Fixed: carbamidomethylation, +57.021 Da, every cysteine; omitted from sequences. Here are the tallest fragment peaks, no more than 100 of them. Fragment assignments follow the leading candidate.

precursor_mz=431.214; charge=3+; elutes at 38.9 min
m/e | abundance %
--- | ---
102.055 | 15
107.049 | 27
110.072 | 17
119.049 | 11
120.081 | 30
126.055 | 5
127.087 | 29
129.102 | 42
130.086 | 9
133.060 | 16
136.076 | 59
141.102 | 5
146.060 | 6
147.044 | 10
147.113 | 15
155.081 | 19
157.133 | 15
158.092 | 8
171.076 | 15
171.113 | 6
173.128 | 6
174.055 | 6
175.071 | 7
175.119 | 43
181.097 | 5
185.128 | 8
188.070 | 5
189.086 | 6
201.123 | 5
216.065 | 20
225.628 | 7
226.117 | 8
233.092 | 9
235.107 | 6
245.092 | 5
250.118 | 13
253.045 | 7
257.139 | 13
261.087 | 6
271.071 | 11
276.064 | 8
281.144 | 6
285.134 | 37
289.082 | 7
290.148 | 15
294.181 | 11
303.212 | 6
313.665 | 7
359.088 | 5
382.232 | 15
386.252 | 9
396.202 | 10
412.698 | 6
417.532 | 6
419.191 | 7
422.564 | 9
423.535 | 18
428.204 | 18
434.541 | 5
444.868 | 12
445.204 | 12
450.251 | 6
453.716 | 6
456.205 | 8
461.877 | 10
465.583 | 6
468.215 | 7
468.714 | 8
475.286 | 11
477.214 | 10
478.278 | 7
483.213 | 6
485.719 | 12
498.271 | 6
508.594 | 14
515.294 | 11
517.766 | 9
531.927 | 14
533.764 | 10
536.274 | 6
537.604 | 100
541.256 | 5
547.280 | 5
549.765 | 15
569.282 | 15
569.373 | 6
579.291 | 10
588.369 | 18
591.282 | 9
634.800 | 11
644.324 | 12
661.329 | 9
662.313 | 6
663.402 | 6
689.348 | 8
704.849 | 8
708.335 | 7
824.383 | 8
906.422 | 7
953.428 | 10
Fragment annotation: 175.119 -> y(1) +R | 290.148 -> y(2) +D | 419.191 -> y(3) +E | 547.280 -> y(4) +K | 661.329 -> y(5) +N | 824.383 -> y(6) +Y | 412.698 -> y(6)++ | 953.428 -> y(7) +E | 477.214 -> y(7)++ | 533.764 -> y(8)++ +L | 569.282 -> y(9)++ +A | 155.081 -> b(2) +GP | 226.117 -> b(3) +A | 158.092 -> y(1)-NH3 | 468.215 -> y(7)-H2O++ | 468.714 -> y(7)-NH3++ | 127.087 -> a(2) | 102.055 -> immonium E | 136.076 -> immonium Y
Best candidate: GPALEYNKEDR
How sure: 0.99
Chemical formula: C55H86N16O20
Calculated monoisotopic mass: 1290.6204 Da
Cleavages seen: 9 of 10
Source protein: Immunoglobulin-like domain-containing receptor 2 (Ildr2, B5TVM2)
Species: Mus musculus

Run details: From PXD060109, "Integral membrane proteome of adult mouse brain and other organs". Sample origin: Mus musculus. Recorded for this sample: genotype: wild type; material: forebrain; extract: integral membrane fraction (carbonate-extracted); time: adult. Protein digestion was performed with trypsin.